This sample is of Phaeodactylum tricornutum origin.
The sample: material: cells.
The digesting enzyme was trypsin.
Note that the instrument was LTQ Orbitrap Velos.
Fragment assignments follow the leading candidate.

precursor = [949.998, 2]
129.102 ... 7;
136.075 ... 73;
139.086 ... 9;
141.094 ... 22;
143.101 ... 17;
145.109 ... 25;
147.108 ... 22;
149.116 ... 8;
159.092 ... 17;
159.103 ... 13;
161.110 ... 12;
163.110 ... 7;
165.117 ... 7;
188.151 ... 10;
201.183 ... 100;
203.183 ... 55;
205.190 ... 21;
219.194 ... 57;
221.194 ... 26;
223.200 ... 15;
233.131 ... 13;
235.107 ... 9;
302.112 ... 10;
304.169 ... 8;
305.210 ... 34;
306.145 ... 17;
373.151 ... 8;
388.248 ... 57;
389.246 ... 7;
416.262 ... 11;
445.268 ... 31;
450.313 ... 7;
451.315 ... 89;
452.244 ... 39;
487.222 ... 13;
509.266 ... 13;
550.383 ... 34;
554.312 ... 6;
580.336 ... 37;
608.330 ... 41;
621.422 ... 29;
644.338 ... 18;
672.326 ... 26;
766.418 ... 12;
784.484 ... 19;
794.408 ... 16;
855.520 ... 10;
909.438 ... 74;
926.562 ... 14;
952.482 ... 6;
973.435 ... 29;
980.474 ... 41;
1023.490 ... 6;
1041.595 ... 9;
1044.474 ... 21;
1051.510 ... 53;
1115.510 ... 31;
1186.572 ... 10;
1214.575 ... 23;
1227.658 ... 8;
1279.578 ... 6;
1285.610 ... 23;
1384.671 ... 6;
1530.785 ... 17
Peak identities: 451.315 [y1 +K[+304.2054]] | 550.383 [y2 +V] | 621.422 [y3 +A] | 784.484 [y4 +Y] | 855.520 [y5 +A] | 926.562 [y6 +A] | 1041.595 [y7 +D] | 1227.658 [y8 +W] | 452.244 [b1 +[+304.2054]-M[+15.9949]] | 509.266 [b2 +G] | 672.326 [b3 +Y] | 973.435 [b5 +WD] | 1044.474 [b6 +A] | 1115.510 [b7 +A] | 445.268 [b2-64] | 608.330 [b3-64] | 794.408 [b4-64] | 909.438 [b5-64] | 980.474 [b6-64] | 1051.510 [b7-64] | 1214.575 [b8-64] | 1285.610 [b9-64] | 1384.671 [b10-64] | 644.338 [a3] | 306.145 [internal-AAY] | 373.151 [internal-WDA] | 136.075 [immonium Y] | 159.092 [immonium W] | 305.210 [cleaved tag]
Interpretation: [+304.2054]-M[+15.9949]GYWDAAYAVK[+304.2054] [high, 99%]
Modifications: an iTRAQ 8-plex tag on the N-terminus, oxidation on M1 and an iTRAQ 8-plex tag on K11
Chemical formula: C74[13C]14H131N19[15N]2O23S
Monoisotopic mass: 1897.9858 Da
Intensity explained: 56%
Protein: Ribulose bisphosphate carboxylase large chain (rbcL, Q9TK52)
Residues: 26-36
Organism: Phaeodactylum tricornutum
Order not shown by the fragments: none